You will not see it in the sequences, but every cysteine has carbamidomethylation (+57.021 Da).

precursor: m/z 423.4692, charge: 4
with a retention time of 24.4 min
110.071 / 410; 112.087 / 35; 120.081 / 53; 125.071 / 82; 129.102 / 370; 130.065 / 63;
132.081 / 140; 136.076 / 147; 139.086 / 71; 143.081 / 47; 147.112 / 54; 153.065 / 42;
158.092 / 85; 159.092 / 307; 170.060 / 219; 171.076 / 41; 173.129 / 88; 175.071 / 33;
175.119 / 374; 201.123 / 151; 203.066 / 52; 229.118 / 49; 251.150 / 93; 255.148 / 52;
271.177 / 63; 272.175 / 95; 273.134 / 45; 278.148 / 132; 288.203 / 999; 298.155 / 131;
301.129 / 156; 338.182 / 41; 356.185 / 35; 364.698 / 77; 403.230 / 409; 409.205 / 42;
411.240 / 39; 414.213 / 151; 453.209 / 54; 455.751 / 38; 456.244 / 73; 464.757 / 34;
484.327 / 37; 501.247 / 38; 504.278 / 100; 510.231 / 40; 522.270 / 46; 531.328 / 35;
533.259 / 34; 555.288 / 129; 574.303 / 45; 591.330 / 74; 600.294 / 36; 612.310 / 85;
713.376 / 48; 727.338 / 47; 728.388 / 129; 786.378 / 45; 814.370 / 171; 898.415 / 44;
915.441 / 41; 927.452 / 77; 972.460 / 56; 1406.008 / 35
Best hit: KWIYHLSDGSTDLR [very strong]
Modified residues: none | Theoretical neutral mass: 1689.8475 Da | Mass error: +0.1 ppm | Share of listed intensity explained: 66% | Bonds covered: 9 of 13 | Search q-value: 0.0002 | Neutral mass: 1689.848 Da
Identified fragments: 288.203 [y2], 110.071 [H immonium], 403.230 [y3], 175.119 [y1], 159.092 [W immonium], 301.129 [int YH], 414.213 [int IYH], 201.123 [int LS], 136.076 [Y immonium], 298.155 [b2-NH3], 728.388 [b5], 504.278 [y4], 251.150 [int HL], 173.129 [int LS-CO], 158.092 [b2²⁺], 364.698 [b5²⁺], 591.330 [b4], 456.244 [b7-NH3²⁺], 271.177 [y2-NH3], 453.209 [int HLSD], 203.066 [int SD], 229.118 [int DL], 522.270 [b8²⁺], 273.134 [int YH-CO], 574.303 [b4-NH3], 338.182 [int HLS], 411.240 [b3-NH3], 501.247 [int YHLS], 455.751 [b7-H2O²⁺], 600.294 [int WIYH], 112.087 [R-NH3 immonium], 356.185 [b5-NH3²⁺], 464.757 [b7²⁺], 175.071 [int SD-CO]

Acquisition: Protein digestion was performed with trypsin. Spectra were acquired on Q Exactive.